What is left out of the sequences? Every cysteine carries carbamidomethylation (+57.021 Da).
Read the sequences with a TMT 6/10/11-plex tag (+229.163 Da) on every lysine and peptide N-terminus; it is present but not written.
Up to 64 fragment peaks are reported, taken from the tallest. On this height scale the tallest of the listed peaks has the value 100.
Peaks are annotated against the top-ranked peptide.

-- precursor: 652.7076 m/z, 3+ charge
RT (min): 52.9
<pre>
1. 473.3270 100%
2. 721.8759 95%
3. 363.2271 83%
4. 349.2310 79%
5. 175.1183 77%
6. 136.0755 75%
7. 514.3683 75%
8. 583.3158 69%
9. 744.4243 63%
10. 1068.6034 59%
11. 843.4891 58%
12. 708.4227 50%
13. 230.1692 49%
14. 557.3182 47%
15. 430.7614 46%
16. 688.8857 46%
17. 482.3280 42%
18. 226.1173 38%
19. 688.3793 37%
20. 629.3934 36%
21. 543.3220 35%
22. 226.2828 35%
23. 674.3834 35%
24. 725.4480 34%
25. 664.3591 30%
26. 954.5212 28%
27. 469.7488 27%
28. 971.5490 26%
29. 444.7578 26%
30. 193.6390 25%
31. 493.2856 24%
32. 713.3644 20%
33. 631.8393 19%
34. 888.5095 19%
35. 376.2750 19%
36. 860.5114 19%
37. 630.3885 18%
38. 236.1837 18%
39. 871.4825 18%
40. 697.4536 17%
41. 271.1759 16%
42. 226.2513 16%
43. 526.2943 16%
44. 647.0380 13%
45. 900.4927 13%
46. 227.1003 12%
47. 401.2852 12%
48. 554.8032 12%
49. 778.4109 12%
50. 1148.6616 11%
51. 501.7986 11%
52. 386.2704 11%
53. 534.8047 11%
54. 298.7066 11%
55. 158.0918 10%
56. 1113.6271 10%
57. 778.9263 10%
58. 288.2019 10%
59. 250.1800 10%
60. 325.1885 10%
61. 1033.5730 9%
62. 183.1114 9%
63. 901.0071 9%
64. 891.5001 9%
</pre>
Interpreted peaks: 175.1183 y1, 288.2019 y2, 401.2852 y3, 514.3683 y4, 629.3934 y5, 744.4243 y6, 843.4891 y7, 971.5490 y8, 1068.6034 y9, 534.8047 y9²⁺, 386.2704 b1, 193.6390 b1²⁺, 250.1800 b2²⁺, 298.7066 b3²⁺, 725.4480 b4, 363.2271 b4²⁺, 888.5095 b5, 444.7578 b5²⁺, 493.2856 b6²⁺, 1113.6271 b7, 557.3182 b7²⁺, 664.3591 b9²⁺, 721.8759 b10²⁺, 778.4109 b11²⁺, 891.5001 b13²⁺, 158.0918 y1-NH3, 271.1759 y2-NH3, 954.5212 y8-NH3, 526.2943 y9-NH3²⁺, 482.3280 b2-NH3, 708.4227 b4-NH3, 871.4825 b5-NH3, 713.3644 b10-NH3²⁺, 697.4536 a4, 860.5114 a5, 226.1173 int. PQ, 227.1003 int. PE, 325.1885 int. PQV, 136.0755 Imm-Y, 230.1692 tag ion
Likeliest peptide: RLPEYPQVDDLLLR, probability 0.99
Mods: only the fixed ones
Chemical formula: C86[13C]4H147N22[15N]O25
Monoisotopic mass: 1955.1043 Da
Precursor error: -1.7 ppm
Share of listed intensity explained: 65%
Bond coverage: 13 of 13
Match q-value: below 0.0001
Protein: Translation initiation factor eIF2B subunit delta (EIF2B4, Q9UI10)
Protein positions: 143-156
Observed mass: 1955.101 Da

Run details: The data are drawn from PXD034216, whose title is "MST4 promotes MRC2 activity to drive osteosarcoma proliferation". The sample was sourced from Homo sapiens. Protease for the digest: trypsin. Fragment spectra were generated by HCD and measured on Orbitrap Fusion.